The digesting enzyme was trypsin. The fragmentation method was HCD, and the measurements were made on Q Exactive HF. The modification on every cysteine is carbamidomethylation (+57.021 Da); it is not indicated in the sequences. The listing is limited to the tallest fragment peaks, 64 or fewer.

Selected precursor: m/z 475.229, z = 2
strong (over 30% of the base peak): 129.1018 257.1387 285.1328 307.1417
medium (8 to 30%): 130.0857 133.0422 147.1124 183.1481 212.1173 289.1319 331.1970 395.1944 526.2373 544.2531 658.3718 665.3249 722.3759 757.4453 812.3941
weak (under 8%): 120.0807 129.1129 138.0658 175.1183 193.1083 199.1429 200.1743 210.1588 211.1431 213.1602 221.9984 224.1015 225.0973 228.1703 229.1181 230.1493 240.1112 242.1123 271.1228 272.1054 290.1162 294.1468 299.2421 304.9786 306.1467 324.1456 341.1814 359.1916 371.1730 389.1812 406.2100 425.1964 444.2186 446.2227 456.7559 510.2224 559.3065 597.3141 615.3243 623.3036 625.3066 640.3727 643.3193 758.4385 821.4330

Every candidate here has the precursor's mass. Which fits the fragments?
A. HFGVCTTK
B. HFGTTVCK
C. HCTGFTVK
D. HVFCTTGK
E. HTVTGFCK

Option B, HFGTTVCK. Series b and y, matched ions: 4 for A, 8 for B, 2 for C, 2 for D and 4 for E.

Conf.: confident
Peaks accounted for: {"120.0807": "immonium F", "129.1018": "y1-18", "130.0857": "y1-17", "133.0422": "immonium C(cam)", "147.1124": "y1", "257.1387": "a2", "285.1328": "b2", "289.1319": "y2-18", "290.1162": "y2-17", "307.1417": "y2", "324.1456": "b3-18", "359.1916": "GTTV internal", "389.1812": "y3-17", "406.2100": "y3", "425.1964": "b4-18", "526.2373": "b5-18", "544.2531": "b5", "615.3243": "a6", "625.3066": "b6-18", "643.3193": "b6", "665.3249": "y6", "812.3941": "y7"}
Another precursor seems to contribute: KVVLDTM(ox)K (2+), giving b2 228.1703, y2 294.1468, y3 395.1944, y4 510.2224, y5 623.3036, y6 722.3759